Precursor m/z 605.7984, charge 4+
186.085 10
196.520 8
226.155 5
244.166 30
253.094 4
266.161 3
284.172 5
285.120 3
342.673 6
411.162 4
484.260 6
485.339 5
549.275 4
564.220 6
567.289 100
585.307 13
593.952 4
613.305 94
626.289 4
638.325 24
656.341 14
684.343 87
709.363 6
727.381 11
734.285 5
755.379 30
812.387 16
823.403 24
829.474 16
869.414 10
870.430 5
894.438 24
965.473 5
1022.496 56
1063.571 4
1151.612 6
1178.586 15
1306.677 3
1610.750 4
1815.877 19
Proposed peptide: RVGGGGEAAGGSGTGAGVGAANAAPGEHK [99%]
Chemical formula: C97H158N36O37
Theoretical neutral mass: 2419.1589 Da
Precursor mass error: +2.3 ppm
Bond coverage: 15 of 28
From protein: Response regulatory domain-containing protein (SMACR_06822, A0A8S8ZIA0)
Position in protein: 79-107
Protein's organism: Sordaria macrospora
Marked peaks: y5 (567.289); b7 (613.305); b8 (684.343); y11 (1022.496); b9 (755.379); y6 (638.325); y8 (823.403); y9 (894.438); b10 (812.387); y13 (1178.586); a8 (656.341); a7 (585.307); a9 (727.381); int AN (186.085); b11 (869.414); b6 (484.260); y7 (709.363); b8 2+ (342.673); y10 (965.473); y2 (284.172); y5-H2O (549.275); y2-H2O (266.161)

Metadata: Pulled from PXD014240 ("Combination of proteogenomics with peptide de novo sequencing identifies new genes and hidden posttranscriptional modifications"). In terms of species, the sample is from Sordaria macrospora. Recorded for this sample: strain: R19027 (wild type); genotype: wild type; genome: PRJNA391581; material: mycelium; time: 7 days; medium: BMM liquid medium; method: trypsin digestion, pH 8. Digested with trypsin.